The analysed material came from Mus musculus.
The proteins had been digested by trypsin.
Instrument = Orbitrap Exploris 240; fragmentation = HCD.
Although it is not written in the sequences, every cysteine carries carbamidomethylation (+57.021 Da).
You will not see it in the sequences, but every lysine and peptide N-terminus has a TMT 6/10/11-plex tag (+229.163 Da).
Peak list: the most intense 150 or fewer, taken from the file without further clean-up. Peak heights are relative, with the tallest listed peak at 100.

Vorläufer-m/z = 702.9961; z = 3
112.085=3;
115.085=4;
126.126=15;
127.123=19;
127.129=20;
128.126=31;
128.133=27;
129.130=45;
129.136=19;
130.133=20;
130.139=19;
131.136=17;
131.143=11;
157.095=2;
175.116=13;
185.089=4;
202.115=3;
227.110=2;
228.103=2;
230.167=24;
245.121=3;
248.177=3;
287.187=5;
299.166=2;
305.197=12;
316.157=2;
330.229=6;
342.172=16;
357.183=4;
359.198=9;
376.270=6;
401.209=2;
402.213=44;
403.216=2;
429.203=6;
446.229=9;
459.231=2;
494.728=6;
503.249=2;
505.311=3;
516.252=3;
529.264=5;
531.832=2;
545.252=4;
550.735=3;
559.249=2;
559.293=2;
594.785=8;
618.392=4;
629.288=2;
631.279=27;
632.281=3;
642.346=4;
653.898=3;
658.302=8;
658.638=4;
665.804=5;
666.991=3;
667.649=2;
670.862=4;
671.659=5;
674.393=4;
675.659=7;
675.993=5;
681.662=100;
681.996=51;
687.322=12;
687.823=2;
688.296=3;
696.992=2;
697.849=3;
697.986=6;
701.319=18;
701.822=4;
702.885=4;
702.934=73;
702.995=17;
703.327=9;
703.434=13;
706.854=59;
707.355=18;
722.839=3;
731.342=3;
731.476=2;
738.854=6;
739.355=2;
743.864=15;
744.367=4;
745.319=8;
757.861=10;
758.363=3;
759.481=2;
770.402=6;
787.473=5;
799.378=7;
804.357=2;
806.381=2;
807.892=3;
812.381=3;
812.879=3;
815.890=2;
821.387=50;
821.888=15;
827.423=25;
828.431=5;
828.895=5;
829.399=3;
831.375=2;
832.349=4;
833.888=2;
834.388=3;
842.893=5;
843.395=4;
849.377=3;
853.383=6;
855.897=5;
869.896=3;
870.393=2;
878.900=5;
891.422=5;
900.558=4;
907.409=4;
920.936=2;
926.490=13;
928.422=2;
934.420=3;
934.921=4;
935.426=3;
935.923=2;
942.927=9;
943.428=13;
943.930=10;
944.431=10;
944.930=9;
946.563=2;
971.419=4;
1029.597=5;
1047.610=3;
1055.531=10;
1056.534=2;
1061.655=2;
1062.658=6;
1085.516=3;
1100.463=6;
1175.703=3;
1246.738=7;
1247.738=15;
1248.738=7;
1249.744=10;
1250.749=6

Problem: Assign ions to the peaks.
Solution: y1 +R = 175.116, y3 +PS = 359.198, y4 +S = 446.229, y9 = 891.422, y15++ = 738.854, y18++ +GGD = 853.383, b1 +G = 287.187, b2 +N[+0.9840] = 402.213, b3 +G = 459.231, b4 +G = 516.252, b5 +D = 631.279, b6 +G = 688.296, b7 +G = 745.319, b8 +S = 832.349, b9++ +R = 494.728, b10++ +E = 559.249, b13++ +VGG = 665.804, b14++ +A = 701.319, b15++ +L = 757.861, b16++ +M[+15.9949] = 831.375, y2-NH3 = 245.121, y3-NH3 = 342.172, y4-NH3 = 429.203, y5-CH4SO = 529.264, y6-CH4SO = 642.346, y8-CH4SO = 770.402, y9-CH4SO = 827.423, y10-CH4SO = 926.490, y11-CH4SO = 1055.531, y15-CH4SO++ = 706.854, y18-CH4SO++ = 821.387, b9-NH3 = 971.419, b10-NH3 = 1100.463, b10-NH3++ = 550.735, a8 = 804.357, parent-CH4SO+++ = 681.662, parent-H2O+++ = 696.992, parent+++ = 702.995, int. GGAL = 299.166, imm. R-NH3 = 112.085, intact tag = 230.167, reporter ion = 126.126, reporter ion = 127.123, reporter ion = 127.129, reporter ion = 128.126, reporter ion = 128.133, reporter ion = 129.130, reporter ion = 129.136, reporter ion = 130.133, reporter ion = 130.139, reporter ion = 131.136, reporter ion = 131.143, b2 isotope = 403.216, b5 isotope = 632.281, parent-CH4SO+++ isotope = 681.996, b14++ isotope = 701.822, parent+++ isotope = 703.327, y15-CH4SO++ isotope = 707.355, y15++ isotope = 739.355, b15++ isotope = 758.363, y18-CH4SO++ isotope = 821.888, y9-CH4SO isotope = 828.431, y11-CH4SO isotope = 1056.534

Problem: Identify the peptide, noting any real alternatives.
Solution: GN[+0.9840]GGDGGSREVGGALM[+15.9949]SPSR 99%

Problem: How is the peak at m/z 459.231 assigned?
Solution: m/z 459.231, ion b3, the first 3 residues (GNG), charge 1+.